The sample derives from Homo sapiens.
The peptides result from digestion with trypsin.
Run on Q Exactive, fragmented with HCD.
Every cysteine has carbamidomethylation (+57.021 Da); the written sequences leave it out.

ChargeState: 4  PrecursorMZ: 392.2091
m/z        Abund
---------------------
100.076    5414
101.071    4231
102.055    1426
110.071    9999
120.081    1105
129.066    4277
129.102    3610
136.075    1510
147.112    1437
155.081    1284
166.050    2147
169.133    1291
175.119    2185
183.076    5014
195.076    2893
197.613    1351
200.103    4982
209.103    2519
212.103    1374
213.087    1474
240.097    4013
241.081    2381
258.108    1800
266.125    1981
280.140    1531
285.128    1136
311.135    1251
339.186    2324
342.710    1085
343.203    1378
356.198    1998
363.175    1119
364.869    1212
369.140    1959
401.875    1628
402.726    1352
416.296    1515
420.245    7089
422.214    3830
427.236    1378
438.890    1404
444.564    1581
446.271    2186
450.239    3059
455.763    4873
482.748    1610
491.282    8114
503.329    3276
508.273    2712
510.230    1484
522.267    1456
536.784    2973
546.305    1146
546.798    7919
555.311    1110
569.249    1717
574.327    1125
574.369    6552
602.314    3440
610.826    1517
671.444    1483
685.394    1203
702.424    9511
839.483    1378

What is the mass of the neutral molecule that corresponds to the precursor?
1564.807 Da. Working: subtract the proton mass 1.00728 from the m/z, then multiply by 4.

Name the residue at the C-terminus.
Lysine, K.

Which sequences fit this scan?
AQQEQAAHQASLRK - very high, 99%

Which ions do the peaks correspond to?
101.07 = immonium Q, 102.06 = immonium E, 110.07 = immonium H, 129.10 = y1-H2O+, 147.11 = y1+, 183.08 = b2-NH3+, 200.10 = b2+, 209.10 = int(AH), 240.10 = int(QE-H2O), 258.11 = int(QE), 266.13 = int(HQ), 280.14 = int(AAH), 311.14 = b3-NH3+, 342.71 = y6-H2O++, 343.20 = y6-NH3++, 416.30 = y3+, 420.25 = y7++, 455.76 = y8++, 491.28 = y9++, 503.33 = y4+, 546.31 = y10-H2O++, 546.80 = y10-NH3++, 555.31 = y10++, 574.37 = y5+, 610.83 = y11-H2O++, 685.39 = y6-NH3+, 702.42 = y6+, 839.48 = y7+